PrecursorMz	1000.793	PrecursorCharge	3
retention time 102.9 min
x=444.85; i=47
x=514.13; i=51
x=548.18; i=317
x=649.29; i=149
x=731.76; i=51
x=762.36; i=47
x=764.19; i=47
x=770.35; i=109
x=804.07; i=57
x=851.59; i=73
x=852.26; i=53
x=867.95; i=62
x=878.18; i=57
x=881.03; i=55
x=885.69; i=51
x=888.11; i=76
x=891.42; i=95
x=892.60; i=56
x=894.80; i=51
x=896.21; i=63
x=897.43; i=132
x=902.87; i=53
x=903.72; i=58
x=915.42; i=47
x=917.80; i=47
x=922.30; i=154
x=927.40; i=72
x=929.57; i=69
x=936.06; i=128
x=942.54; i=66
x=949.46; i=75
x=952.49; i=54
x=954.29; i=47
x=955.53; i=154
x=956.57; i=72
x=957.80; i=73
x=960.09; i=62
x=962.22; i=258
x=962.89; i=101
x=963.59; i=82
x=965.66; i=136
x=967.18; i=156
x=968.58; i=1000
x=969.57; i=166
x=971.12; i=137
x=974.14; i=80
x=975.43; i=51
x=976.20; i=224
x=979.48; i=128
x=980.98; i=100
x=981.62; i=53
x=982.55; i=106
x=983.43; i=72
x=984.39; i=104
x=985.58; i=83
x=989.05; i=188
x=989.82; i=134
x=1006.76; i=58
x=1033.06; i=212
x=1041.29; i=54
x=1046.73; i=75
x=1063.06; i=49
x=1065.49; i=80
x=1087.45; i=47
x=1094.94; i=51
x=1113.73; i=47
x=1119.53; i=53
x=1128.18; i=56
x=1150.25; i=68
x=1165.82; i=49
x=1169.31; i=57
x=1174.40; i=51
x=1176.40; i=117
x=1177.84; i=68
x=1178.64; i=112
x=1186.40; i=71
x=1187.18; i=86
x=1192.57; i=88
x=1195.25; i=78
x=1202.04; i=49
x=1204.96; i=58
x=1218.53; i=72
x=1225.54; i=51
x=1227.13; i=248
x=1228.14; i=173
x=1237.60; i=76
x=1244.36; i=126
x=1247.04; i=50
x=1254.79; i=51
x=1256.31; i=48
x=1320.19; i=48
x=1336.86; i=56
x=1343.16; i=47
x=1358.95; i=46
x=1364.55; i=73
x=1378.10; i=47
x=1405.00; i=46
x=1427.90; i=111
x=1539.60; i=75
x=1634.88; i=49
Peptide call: DSELS(+79.97)PPTSAPSLVSFDDLAELTGQDTK
Confidence in the match: 60%
Lower-ranked matches: DS(+79.97)ELSPPTSAPSLVSFDDLAELTGQDTK (confidence 10%); DSELSPPTS(+79.97)APSLVSFDDLAELTGQDTK (confidence 10%); DSELSPPTSAPS(+79.97)LVSFDDLAELTGQDTK (confidence 5%); something unlisted (confidence 15%)
Localization is not certain.
Protein: TNFAIP3-interacting protein 1 (Tnip1, Q9WUU8)
Protein's organism: Mus musculus
Neutral mass: 2999.357 Da
Fragment assignments, taking the likeliest candidate: b5-H3PO4 at 514.13; y5 at 548.18; y6 at 649.29; y7 at 762.36; y14^2+ at 770.35; y8 at 891.42; y8 iso1 at 892.60; y9 at 962.22; b18^2+ at 963.59; b19-H3PO4^2+ at 971.12; b9-H2O at 976.20; b10 at 1065.49; b22^2+ at 1176.40; y23^2+ at 1195.25; b23^2+ at 1227.13; b27^2+ at 1427.90; y14 at 1539.60

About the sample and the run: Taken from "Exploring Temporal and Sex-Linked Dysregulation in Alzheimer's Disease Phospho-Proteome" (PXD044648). Species of origin: Mus musculus. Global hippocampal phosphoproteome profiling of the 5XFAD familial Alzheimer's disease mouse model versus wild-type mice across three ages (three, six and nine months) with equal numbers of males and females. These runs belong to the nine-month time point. Sample details: material: hippocampus; time: 9 months of age; extract: TiO2-enriched phosphopeptides. The protease used was trypsin. Instrument and fragmentation method: LTQ Orbitrap Elite, CID. Fragment tolerance: 0.5 m/z.